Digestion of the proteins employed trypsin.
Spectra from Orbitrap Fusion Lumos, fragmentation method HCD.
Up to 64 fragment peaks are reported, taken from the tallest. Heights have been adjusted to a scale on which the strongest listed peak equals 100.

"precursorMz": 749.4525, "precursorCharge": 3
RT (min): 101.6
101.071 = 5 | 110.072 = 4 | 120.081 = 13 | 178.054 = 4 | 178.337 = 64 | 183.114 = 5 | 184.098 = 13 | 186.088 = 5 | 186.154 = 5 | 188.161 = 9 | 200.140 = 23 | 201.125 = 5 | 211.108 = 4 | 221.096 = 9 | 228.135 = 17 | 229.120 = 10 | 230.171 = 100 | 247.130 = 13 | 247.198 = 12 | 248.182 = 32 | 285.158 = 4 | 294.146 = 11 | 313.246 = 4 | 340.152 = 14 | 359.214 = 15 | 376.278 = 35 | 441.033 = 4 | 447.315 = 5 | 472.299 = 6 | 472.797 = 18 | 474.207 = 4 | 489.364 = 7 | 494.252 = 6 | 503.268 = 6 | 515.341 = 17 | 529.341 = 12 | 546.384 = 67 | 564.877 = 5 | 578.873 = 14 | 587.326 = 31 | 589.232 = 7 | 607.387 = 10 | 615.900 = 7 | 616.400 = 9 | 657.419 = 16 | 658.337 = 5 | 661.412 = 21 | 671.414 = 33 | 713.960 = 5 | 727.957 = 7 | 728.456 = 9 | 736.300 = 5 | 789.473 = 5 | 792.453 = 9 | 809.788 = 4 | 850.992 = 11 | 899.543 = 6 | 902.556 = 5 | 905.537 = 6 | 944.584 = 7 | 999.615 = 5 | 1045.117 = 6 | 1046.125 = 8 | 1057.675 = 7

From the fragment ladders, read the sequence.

Precursor m/z = 749.4525, charge = 3+, neutral mass = 2245.336 Da.

y ladder, read from the C-terminal end, beginning with water plus a proton (19.018):
y1 376.278: +357.260 = K(+229.16)
y2 489.364: +113.086 = L/I
y3 546.384: +57.020 = G
y4 661.412: +115.028 = D
y5 792.453: +131.041 = M
y6 905.537: +113.084 = L/I
From the last y ion to the intact peptide (MH+): 1340.81 = a gap, left open

The b series is read from the N-terminus and starts from a proton (1.007):
b1 359.214: +358.207 = E with the terminal +229.16
b2 472.299: +113.085 = L/I
b3 587.326: +115.027 = D
b4 944.584: +357.258 = K(+229.16)
b5 1057.675: +113.091 = L/I

Across the two ladders, b 1057.675 to the complement of y 905.537: 284.14 = possibly F + H

Together the steps give [+229.1629]-ELDK[+229.1629]L[284.14]LMDGLK[+229.1629], with each open stretch written as its mass. L stands for leucine or isoleucine, which have the same mass.

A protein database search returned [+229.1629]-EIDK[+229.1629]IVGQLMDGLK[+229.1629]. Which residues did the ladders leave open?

- VGQ: calculated 284.148, observed 284.14
Total: 2245.332 Da calculated, 2245.336 Da from the precursor.

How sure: 99%
Ion assignments:
tag ion: 230.171
y3: 546.384
y1: 376.278
b8^2: 671.414
b3: 587.326
y4: 661.412
b4^2: 472.797
b1: 359.214
b6^2: 578.873
b5^2: 529.341
b11^2: 850.992
b7^2: 607.387
b9^2 M+1: 728.456
y5: 792.453
b5: 1057.675
b9^2: 727.957
y2: 489.364
b4: 944.584
y6: 905.537
b2: 472.299
immonium Q: 101.071
int VGQ: 285.158